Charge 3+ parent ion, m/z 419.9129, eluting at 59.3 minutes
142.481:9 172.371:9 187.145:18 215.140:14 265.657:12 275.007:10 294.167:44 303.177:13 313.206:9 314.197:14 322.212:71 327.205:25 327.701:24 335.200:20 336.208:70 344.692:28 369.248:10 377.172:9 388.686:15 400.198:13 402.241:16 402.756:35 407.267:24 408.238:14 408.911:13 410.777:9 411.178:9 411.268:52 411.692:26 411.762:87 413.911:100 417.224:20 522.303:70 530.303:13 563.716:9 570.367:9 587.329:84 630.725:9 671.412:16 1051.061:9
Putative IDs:
  TLKNLTGLNQR | 99%
Calculated monoisotopic mass: 1256.7201 Da | Precursor error: -2.6 ppm | Intensity explained: 52% | Organism: Homo sapiens | Precursor neutral mass: 1256.717 Da | Residues whose order the peaks leave open: T1-L2, K3-L5, Q10-R11
Annotated peaks:
a2	187.145
b2	215.140
y4^2+	265.657
y5^2+	294.167
y2	303.177
b6-H2O^2+	327.205
b6^2+	336.208
y6^2+	344.692
y3-NH3	400.198
parent-H2O^3+	413.911
y3	417.224
y9^2+	522.303
y4	530.303
b5	570.367
y5	587.329
b6	671.412

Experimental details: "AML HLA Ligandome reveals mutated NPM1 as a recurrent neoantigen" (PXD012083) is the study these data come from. Sampled organism(s): Homo sapiens. Experimental condition: material: peripheral blood mononuclear cells; clinical group: acute myeloid leukemia; extract: HLA-bound peptides (immunoprecipitation). Measurement was carried out with no protease digestion. Ion dissociation was performed by CID.